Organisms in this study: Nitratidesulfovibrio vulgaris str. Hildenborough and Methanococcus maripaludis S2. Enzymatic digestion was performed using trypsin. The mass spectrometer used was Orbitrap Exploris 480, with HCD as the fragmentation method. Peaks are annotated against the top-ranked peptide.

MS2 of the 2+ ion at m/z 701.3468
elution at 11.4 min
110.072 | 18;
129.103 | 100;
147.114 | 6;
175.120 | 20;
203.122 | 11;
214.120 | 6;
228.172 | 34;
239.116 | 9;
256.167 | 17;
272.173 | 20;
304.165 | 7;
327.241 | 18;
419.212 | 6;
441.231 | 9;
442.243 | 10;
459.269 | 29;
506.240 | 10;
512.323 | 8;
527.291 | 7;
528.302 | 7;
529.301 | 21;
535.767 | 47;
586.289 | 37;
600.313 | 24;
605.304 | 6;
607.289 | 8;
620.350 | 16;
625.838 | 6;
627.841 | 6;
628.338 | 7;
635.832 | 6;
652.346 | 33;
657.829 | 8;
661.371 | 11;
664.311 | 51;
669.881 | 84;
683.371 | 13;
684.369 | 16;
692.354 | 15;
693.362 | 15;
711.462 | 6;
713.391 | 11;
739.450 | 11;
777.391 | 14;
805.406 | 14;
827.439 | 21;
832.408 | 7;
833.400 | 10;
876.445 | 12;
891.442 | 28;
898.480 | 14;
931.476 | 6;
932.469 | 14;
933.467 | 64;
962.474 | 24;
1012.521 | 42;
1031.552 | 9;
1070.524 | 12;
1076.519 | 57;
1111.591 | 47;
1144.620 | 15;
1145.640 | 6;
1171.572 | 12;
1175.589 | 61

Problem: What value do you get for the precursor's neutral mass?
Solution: M = (m/z − 1.00728) × 2 = 1400.679 Da.

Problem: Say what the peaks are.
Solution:
175.12 y1
304.17 y2
805.41 y7
876.45 y8
933.47 y9
1070.52 y10
535.77 y10++
1171.57 y11
586.29 y11++
635.83 y12++
203.12 a2
110.07 immonium H

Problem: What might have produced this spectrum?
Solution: MVTHGASLTAEER (prob. 0.99)
Further peaks fit a co-eluting peptide: VKVNANIGTSPM[Oxidation]R, 2+, precursor 701.88. Ions: b2 228.17, b3 327.24, y4 506.24, b5 512.32, y5 607.29, y6 664.31, b7 739.45, y7 777.39, y8 891.44, y9 962.47, y10 1076.52, y11 1175.59